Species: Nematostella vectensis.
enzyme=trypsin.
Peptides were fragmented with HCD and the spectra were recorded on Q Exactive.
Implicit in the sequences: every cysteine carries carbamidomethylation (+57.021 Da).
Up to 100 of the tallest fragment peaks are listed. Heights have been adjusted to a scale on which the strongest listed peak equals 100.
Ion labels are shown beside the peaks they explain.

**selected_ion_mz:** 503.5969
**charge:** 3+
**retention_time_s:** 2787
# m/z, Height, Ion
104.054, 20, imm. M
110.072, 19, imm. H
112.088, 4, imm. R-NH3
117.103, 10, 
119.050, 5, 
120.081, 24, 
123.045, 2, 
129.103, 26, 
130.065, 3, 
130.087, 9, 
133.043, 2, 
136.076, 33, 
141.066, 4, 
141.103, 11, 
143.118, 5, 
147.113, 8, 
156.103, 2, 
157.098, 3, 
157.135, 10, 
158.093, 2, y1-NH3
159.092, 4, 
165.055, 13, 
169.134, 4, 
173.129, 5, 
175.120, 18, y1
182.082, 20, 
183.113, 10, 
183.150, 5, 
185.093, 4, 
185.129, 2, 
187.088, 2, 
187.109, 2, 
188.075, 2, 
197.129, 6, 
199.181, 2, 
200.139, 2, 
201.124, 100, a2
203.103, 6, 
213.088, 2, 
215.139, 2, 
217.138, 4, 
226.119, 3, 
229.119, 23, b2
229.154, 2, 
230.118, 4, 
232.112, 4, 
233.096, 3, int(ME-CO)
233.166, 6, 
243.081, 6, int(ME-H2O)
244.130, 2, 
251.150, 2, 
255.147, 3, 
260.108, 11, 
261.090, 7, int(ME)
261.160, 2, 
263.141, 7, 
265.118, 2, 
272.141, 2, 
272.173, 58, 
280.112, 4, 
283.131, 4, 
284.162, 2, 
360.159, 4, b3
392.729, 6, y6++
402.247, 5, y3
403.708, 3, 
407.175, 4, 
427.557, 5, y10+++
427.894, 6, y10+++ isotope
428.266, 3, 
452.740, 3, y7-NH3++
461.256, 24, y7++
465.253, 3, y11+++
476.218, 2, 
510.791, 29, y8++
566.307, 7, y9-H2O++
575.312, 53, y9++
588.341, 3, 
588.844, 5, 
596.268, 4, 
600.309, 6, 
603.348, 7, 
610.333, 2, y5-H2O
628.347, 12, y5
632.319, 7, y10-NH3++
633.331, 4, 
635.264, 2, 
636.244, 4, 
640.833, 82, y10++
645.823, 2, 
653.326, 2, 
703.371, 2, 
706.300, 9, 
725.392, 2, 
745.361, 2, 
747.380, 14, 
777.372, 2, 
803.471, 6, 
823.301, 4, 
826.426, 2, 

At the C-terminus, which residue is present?
It is arginine (R).

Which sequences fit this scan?
DLMEVHRPEINR (99%)